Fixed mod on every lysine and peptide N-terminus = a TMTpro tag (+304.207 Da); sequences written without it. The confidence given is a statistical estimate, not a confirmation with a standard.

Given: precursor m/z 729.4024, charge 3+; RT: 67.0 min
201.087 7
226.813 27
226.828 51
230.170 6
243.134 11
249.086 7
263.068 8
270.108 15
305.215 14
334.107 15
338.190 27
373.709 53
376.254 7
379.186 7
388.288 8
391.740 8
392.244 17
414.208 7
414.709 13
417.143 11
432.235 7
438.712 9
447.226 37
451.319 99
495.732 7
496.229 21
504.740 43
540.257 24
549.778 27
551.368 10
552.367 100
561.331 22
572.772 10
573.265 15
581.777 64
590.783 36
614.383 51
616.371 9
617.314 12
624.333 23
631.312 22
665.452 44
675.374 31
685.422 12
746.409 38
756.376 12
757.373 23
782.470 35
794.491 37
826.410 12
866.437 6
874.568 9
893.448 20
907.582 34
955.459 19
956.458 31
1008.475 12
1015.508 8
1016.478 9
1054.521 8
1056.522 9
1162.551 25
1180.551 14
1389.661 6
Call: AGQNAM(+15.99)DATVLEITK (almost certain)
Theoretical neutral mass: 2185.1910 Da | Error: -2.6 ppm | Bond coverage: 12 of 14 | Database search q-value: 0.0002 | Residues whose order the peaks leave open: G2-Q3, A8-T9
Peaks accounted for: 552.367 [y2+]; 451.319 [y1+]; 665.452 [y3+]; 746.409 [b5+]; 794.491 [y4+]; 907.582 [y5+]; 675.374 [b4+]; 1162.551 [b9-H2O+]; 561.331 [b3+]; 893.448 [b6+]; 334.107 [int. AM(+15.99)D]; 305.215 [tag ion]; 1180.551 [b9+]; 1008.475 [b7+]; 1015.508 [b8-CH4SO+]; 376.254 [b1+]

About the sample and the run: The sample was digested using trypsin. Instrument used: Orbitrap Fusion Lumos.